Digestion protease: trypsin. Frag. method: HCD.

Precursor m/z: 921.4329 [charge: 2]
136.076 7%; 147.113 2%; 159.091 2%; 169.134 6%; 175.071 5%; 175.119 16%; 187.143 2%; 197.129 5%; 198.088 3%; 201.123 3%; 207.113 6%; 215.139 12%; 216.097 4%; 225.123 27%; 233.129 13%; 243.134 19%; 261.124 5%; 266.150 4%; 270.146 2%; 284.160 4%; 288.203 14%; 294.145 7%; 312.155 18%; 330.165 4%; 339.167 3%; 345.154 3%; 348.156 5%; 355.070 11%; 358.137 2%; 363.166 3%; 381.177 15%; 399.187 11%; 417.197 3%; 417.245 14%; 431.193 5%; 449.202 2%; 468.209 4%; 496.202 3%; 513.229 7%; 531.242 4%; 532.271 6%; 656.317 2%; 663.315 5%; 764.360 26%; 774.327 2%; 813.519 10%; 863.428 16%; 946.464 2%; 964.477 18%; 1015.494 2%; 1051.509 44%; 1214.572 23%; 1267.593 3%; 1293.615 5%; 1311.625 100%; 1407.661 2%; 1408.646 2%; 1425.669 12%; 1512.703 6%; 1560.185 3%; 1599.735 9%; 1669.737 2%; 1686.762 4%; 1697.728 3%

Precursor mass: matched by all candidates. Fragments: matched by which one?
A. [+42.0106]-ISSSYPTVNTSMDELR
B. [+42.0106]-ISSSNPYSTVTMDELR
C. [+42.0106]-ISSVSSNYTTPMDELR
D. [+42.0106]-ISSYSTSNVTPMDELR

Select B ([+42.0106]-ISSSNPYSTVTMDELR). In terms of matched b and y ions, the counts are 12 for A, 20 for B, 10 for C and 10 for D.

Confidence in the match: near certain
Peak annotations: 136.08 = imm(Y) | 175.07 = internal-SS | 175.12 = y1 | 201.12 = internal-TV | 215.14 = a2 | 225.12 = b2-H2O | 233.13 = internal-PY-CO | 243.13 = b2 | 261.12 = internal-PY | 288.20 = y2 | 312.16 = b3-H2O | 330.17 = b3 | 348.16 = internal-PYS | 399.19 = b4-H2O | 417.20 = b4 | 417.25 = y3 | 449.20 = internal-PYST | 513.23 = b5-H2O | 531.24 = b5 | 532.27 = y4 | 656.32 = y11(2+) | 663.32 = y5 | 764.36 = y6 | 774.33 = b7-NH3 | 863.43 = y7 | 946.46 = y8-H2O | 964.48 = y8 | 1051.51 = y9 | 1214.57 = y10 | 1293.62 = y11-H2O | 1311.63 = y11 | 1407.66 = y12-H2O | 1408.65 = y12-NH3 | 1425.67 = y12 | 1512.70 = y13 | 1599.74 = y14 | 1669.74 = y15-NH3 | 1686.76 = y15